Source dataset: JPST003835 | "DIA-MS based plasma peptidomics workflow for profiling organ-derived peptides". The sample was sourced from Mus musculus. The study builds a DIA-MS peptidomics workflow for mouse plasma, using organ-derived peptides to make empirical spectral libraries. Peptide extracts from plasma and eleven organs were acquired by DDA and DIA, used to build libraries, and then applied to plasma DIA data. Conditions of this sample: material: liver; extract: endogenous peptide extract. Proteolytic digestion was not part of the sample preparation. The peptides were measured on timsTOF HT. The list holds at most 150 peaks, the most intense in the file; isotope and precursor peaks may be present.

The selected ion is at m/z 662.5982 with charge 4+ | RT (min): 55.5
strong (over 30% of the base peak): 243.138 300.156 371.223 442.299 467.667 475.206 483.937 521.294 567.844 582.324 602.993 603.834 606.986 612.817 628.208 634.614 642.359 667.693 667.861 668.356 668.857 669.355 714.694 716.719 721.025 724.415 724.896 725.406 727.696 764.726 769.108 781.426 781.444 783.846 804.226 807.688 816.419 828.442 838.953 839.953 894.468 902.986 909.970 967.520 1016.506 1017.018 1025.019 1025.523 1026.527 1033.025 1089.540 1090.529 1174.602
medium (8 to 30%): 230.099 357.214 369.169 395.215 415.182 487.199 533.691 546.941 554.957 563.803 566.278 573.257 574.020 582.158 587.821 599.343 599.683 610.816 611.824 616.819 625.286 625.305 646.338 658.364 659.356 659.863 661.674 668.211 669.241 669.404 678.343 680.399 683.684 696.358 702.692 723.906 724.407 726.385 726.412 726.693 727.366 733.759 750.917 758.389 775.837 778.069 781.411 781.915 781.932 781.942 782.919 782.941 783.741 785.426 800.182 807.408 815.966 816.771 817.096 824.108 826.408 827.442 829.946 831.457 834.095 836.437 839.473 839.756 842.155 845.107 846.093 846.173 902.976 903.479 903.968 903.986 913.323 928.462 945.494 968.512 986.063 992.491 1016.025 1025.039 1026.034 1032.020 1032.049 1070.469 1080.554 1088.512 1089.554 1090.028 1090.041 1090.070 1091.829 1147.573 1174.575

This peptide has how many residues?
A total of 24 residues.

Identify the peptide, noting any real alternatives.
LSVGLEDEQDLLEDLDRALKAAHP (secure, 99%)

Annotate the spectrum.
- internal-GLE, 300.16
- b4, 357.21
- internal-GLED, 415.18
- y14+++, 521.29
- b6, 599.34
- y11++, 603.83
- y12-H2O++, 659.36
- y12-H2O++ 13C, 659.86
- y12++, 668.36
- y12++ 13C, 668.86
- y12++ 13C2, 669.36
- y18+++, 683.68
- b7-H2O, 696.36
- y13++, 724.90
- y19+++, 726.69
- y14++, 781.44
- y14++ 13C, 781.94
- y22+++, 816.42
- y15-H2O++, 829.95
- y15++, 838.95
- y16-NH3++, 894.47
- y16++, 902.99
- y17++, 967.52
- y18-H2O++, 1016.03
- y18-NH3++, 1016.51
- y18++, 1025.02
- y18++ 13C, 1025.52
- y18++ 13C2, 1026.03
- y18++ 13C3, 1026.53
- y19++, 1089.54
- y19++ 13C, 1090.04
- y21++, 1174.60